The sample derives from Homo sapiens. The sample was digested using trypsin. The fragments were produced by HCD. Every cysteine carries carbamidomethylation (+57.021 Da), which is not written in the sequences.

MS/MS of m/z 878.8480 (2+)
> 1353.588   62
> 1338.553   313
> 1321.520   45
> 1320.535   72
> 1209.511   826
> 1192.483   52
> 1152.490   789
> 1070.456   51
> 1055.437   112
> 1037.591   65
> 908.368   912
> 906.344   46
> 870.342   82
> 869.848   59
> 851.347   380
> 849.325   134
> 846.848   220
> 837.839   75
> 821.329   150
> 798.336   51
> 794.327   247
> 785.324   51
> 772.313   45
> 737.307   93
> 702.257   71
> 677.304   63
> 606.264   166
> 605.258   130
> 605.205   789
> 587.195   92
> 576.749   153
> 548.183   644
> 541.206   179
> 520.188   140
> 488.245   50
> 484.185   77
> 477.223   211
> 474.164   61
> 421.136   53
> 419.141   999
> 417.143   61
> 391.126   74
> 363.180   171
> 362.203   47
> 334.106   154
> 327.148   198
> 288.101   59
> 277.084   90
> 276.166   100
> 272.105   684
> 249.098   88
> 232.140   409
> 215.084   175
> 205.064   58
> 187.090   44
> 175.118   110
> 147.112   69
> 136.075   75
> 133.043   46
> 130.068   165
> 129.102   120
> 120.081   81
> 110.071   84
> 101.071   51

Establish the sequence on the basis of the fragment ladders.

Precursor record: m/z 878.8480 | charge 2+ | neutral mass 1755.681 Da.

Series: y; read from: C-terminus; start: water plus a proton (19.018):
y1 175.118: +156.100 = R
y2 232.140: +57.022 = G
y3 363.180: +131.040 = M
y4 477.223: +114.043 = N
y5 606.264: +129.041 = E
y6 737.307: +131.043 = M
y7 794.327: +57.020 = G
y8 851.347: +57.020 = G
y9 908.368: +57.021 = G
y10 1055.437: +147.069 = F
y11 1152.490: +97.053 = P
y12 1209.511: +57.021 = G
y13 1338.553: +129.042 = E
MH+ exceeds the last y ion by 418.14, corresponding to residues left unassigned

Starting from a proton (1.007), the b series reads from the N-terminus:
b? 288.101: +287.094 = residues left unassigned
b? 419.141: +131.040 = M
b? 548.183: +129.042 = E
b? 605.205: +57.022 = G
b? 702.257: +97.052 = P
b? 849.325: +147.068 = F
b? 906.344: +57.019 = G

Partial sequence: <gap 287.094>MEGPFGGGMENMGR.

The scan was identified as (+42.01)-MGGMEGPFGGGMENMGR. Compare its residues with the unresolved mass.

(+42.01)-MGG accounts for the 287.094 gap (calc. 287.094).
Total: 1755.684 Da calculated, 1755.681 Da from the precursor.

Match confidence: 99%
Ion assignments:
immonium F: 120.081
y1: 175.118
y2: 232.140
b3: 288.101
y3: 363.180
b4: 419.141
y4: 477.223
a5: 520.188
b5: 548.183
y11^2: 576.749
b6-H2O: 587.195
b6: 605.205
y12^2: 605.258
y5: 606.264
b7: 702.257
y6: 737.307
y7: 794.327
a8: 821.329
b8: 849.325
y8: 851.347
parent-H2O^2: 869.848
parent-H2O^2 isotope: 870.342
b9: 906.344
y9: 908.368
y10: 1055.437
y11: 1152.490
y12-NH3: 1192.483
y12: 1209.511
y13-H2O: 1320.535
y13-NH3: 1321.520
y13: 1338.553